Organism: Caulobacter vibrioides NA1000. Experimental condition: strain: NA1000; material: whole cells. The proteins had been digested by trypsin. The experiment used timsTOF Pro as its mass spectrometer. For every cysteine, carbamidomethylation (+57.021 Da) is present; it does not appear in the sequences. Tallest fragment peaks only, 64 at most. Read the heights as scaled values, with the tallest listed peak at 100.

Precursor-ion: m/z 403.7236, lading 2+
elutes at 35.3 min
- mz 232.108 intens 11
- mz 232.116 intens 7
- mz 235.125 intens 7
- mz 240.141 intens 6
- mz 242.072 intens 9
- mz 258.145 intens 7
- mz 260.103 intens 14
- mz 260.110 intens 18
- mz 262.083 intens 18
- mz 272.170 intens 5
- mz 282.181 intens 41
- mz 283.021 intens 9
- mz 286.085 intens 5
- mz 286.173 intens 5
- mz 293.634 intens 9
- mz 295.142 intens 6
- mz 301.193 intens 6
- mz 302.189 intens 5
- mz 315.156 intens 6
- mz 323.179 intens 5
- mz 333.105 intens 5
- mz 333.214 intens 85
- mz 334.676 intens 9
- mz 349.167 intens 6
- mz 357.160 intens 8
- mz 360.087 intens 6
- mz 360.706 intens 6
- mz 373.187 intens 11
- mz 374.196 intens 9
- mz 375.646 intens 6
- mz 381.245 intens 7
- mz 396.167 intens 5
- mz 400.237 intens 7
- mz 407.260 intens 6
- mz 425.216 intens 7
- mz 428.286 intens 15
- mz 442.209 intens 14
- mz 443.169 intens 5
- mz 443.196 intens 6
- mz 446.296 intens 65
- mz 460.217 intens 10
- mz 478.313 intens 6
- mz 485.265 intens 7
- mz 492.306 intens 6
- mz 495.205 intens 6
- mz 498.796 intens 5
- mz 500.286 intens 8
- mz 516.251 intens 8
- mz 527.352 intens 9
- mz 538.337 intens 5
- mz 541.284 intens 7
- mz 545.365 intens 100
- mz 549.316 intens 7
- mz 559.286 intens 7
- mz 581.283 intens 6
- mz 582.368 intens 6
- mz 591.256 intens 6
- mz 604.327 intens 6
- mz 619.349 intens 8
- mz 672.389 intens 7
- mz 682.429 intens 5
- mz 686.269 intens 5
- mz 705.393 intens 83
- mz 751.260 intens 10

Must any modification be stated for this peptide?
No, there is none to report.

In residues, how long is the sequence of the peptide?
7 amino acid residues.

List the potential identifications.
1. TCVLSVK - strong

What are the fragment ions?
mz,ion
333.214,y3
446.296,y4
545.365,y5
705.393,y6
262.083,b2
428.286,y4-18
527.352,y5-18
373.187,int(CVL)
460.217,int(CVLS)